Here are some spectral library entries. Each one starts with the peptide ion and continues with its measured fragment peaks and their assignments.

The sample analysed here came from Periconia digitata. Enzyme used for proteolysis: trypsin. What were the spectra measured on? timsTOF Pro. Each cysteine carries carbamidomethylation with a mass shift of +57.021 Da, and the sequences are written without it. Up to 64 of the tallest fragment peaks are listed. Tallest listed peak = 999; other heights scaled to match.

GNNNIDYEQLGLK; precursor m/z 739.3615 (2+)
245.065 (48)
317.214 (44) "y3"
366.099 (118)
373.217 (77)
400.156 (85) "b4"
451.187 (56)
460.156 (64)
468.210 (47)
479.192 (54)
486.235 (76)
495.247 (63)
496.206 (123) "b5-NH3"
513.231 (136)
515.241 (47)
537.198 (47)
558.330 (65)
566.250 (52)
594.209 (125)
611.283 (45)
616.316 (48)
618.267 (81)
625.258 (68)
650.297 (42)
654.317 (49)
660.265 (46)
673.826 (44)
687.400 (362) "y6"
692.829 (50)
721.848 (74)
724.356 (70)
730.368 (53) "p-H2O²⁺"
730.848 (152) "p-NH3²⁺"
733.007 (57)
757.271 (60)
780.350 (79)
837.245 (44)
850.468 (297) "y7"
871.344 (42)
881.401 (45)
924.473 (74)
938.412 (96)
947.475 (71) "y8-H2O"
959.364 (91)
965.486 (999) "y8"
975.481 (96)
1006.503 (184)
1025.448 (327)
1053.469 (55)
1078.585 (303) "y9"
1120.595 (67)
1138.517 (165)
1192.619 (83) "y10"
1194.550 (53)
1251.622 (68)
1255.512 (57)
1264.575 (47)
1306.623 (123)
1331.605 (83) "b12"
1443.668 (272)
1461.714 (580)
1477.719 (503) "p"
1479.694 (614)
1585.718 (120)
1878.866 (47)
Match probability: 0.99

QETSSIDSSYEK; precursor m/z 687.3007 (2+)
258.103 (21) "b2"
342.127 (20) "b3-NH3"
359.152 (24) "b3"
411.148 (25)
429.156 (14) "b4-NH3"
439.213 (17) "y3"
480.175 (23)
482.210 (16)
498.179 (35)
526.241 (26) "y4"
550.263 (11)
601.289 (18)
611.263 (18)
613.274 (64) "y5"
628.267 (11)
669.781 (19)
679.297 (64)
728.302 (206) "y6"
743.286 (18)
787.262 (14)
841.390 (126) "y7"
928.415 (106) "y8"
979.416 (13)
1015.456 (57) "y9"
1116.504 (141) "y10"
1227.537 (24) "y11-H2O"
1245.554 (19) "y11"
1293.592 (13)
1302.546 (19)
1320.561 (41)
1337.577 (75)
1355.584 (999)
1373.591 (437) "p"
1455.140 (13)
Match probability: 0.99

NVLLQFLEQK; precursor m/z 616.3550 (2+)
206.736 (38)
213.155 (38)
246.149 (50)
281.190 (46)
310.174 (41) "b3-NH3"
326.236 (37)
353.175 (39)
428.247 (135)
436.126 (39)
454.260 (44)
484.277 (47)
509.265 (51)
540.340 (43)
542.326 (46)
551.279 (36)
558.288 (45)
561.331 (57)
563.792 (59)
564.299 (98)
568.344 (82) "b5"
572.316 (39)
584.297 (48)
638.345 (97)
653.392 (65)
664.362 (235) "y5"
692.441 (421)
692.609 (36)
715.401 (40) "b6"
730.404 (102)
743.402 (37)
750.333 (79)
756.402 (36)
767.904 (51)
770.445 (89)
774.410 (64) "y6-H2O"
792.424 (446) "y6"
793.510 (41)
805.532 (52)
806.513 (121)
809.473 (41)
816.360 (64)
844.464 (34)
846.501 (46)
851.380 (68)
855.453 (41)
859.468 (34)
865.407 (54)
876.507 (34)
877.462 (83)
903.496 (61)
905.502 (584) "y7"
932.460 (45)
936.456 (271)
964.469 (78)
1001.554 (61) "y8-NH3"
1008.487 (40)
1018.586 (999) "y8"
1048.649 (46)
1049.653 (218)
1101.627 (79)
1111.619 (32)
1127.638 (54)
1246.608 (45)
2040.927 (120)
Match probability: 0.99

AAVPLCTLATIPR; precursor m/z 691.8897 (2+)
219.565 (10)
262.133 (133)
354.216 (122)
360.215 (63)
379.947 (11)
381.206 (85)
413.160 (160)
472.215 (102)
476.232 (185)
480.237 (32)
480.368 (48)
516.809 (173)
557.341 (200) "y5"
570.208 (193)
571.322 (692) "y10²⁺"
571.819 (999)
582.327 (116)
585.297 (29)
621.367 (21)
629.253 (33)
658.341 (99)
660.813 (131)
670.419 (124) "y6"
680.324 (97)
685.370 (150)
687.449 (13)
710.392 (72)
760.360 (50)
771.470 (358) "y7"
790.429 (31)
797.480 (169)
835.904 (14)
900.461 (16)
931.487 (835) "y8"
941.466 (81)
975.099 (15)
985.567 (98)
1042.563 (139)
1065.684 (16)
1082.529 (72)
1083.609 (86)
1085.786 (16)
1087.529 (111)
1141.633 (657) "y10"
1240.704 (544) "y11"
1272.403 (19)
1352.654 (264)
Match probability: 0.99

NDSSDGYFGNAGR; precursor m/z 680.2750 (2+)
230.072 (32) "b2"
299.088 (25)
336.110 (51)
378.129 (27)
386.126 (76) "b4-H2O"
387.112 (27) "b4-NH3"
404.139 (63) "b4"
424.161 (38)
454.671 (25)
467.146 (45)
472.131 (34)
474.239 (162) "y5"
476.224 (57)
482.191 (24)
484.134 (30)
501.150 (22) "b5-H2O"
502.135 (34) "b5-NH3"
557.248 (24)
558.180 (22) "b6-H2O"
559.164 (70) "b6-NH3"
562.261 (25)
565.740 (51) "y11²⁺"
575.733 (29)
576.184 (108) "b6"
584.233 (23)
590.208 (23)
621.304 (695) "y6"
626.202 (28)
629.258 (33)
640.239 (23)
648.706 (37)
659.252 (22)
669.185 (27)
671.271 (94) "p-H2O²⁺"
682.285 (135)
682.611 (47)
682.953 (24)
704.213 (51)
708.296 (35)
711.254 (57) "a7"
721.239 (51) "b7-H2O"
722.223 (27) "b7-NH3"
739.246 (100) "b7"
741.258 (31)
766.357 (43)
784.368 (195) "y7"
795.845 (22)
806.254 (29)
824.331 (40)
841.392 (633) "y8"
850.299 (26)
859.328 (38)
869.305 (50)
886.329 (34)
931.395 (29)
956.417 (320) "y9"
1037.332 (90)
1043.450 (443) "y10"
1112.456 (35) "y11-H2O"
1130.481 (335) "y11"
1309.447 (49)
1342.528 (432)
1359.548 (999) "p"
2259.939 (30)
Match probability: 0.99